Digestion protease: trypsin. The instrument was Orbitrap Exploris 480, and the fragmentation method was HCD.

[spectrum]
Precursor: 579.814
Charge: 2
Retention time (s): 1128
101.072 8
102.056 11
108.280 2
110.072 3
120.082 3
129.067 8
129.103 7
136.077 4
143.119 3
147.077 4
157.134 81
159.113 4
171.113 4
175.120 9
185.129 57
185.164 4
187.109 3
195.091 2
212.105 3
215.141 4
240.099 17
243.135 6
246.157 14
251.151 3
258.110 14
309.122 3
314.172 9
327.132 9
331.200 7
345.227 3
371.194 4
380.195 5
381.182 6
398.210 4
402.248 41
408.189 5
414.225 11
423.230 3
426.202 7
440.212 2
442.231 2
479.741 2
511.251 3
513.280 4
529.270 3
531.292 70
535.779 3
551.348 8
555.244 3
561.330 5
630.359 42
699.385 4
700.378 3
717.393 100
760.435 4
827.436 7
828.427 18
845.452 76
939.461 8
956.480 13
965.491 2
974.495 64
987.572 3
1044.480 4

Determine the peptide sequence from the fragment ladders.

Neutral mass 1157.613 Da (precursor m/z 579.814, 2+).

y series, C-terminal residue first, counted from water plus a proton (19.018):
y1 175.120: +156.102 = R
y2 246.157: +71.037 = A
y3 345.227: +99.070 = V
y4 402.248: +57.021 = G
y5 531.292: +129.044 = E
y6 630.359: +99.067 = V
y7 717.393: +87.034 = S
y8 845.452: +128.059 = Q
y9 974.495: +129.043 = E
End of the y ladder to MH+: 184.13 = a mass that would fit A + L/I

Stepping through the b ions from the N-terminus, beginning from a proton (1.007):
b2 185.129: +184.122 = a mass that would fit A + L/I
b3 314.172: +129.043 = E
b4 442.231: +128.059 = Q
b5 529.270: +87.039 = S

These steps get as far as (184.122 Da)EQSVEGVAR, leaving the gaps open.

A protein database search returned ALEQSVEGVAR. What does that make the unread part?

184.122: AL, 184.121 by calculation
Its calculated mass is 1157.604 Da, and the precursor gives 1157.613.

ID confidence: near certain, 99%
Marked peaks: 101.072 = imm Q, 102.056 = imm E, 143.119 = internal VA-CO, 157.134 = a2+, 159.113 = internal SV-CO, 171.113 = internal VA, 175.120 = y1+, 185.129 = b2+, 187.109 = internal SV, 215.141 = internal LE-CO, 240.099 = internal EQ-H2O, 243.135 = internal LE, 246.157 = y2+, 258.110 = internal EQ, 314.172 = b3+, 345.227 = y3+, 371.194 = internal LEQ, 402.248 = y4+, 414.225 = y8-H2O++, 423.230 = y8++, 442.231 = b4+, 511.251 = b5-H2O+, 513.280 = y5-H2O+, 529.270 = b5+, 531.292 = y5+, 535.779 = y10-NH3++, 630.359 = y6+, 699.385 = y7-H2O+, 717.393 = y7+, 827.436 = y8-H2O+, 828.427 = y8-NH3+, 845.452 = y8+, 956.480 = y9-H2O+, 974.495 = y9+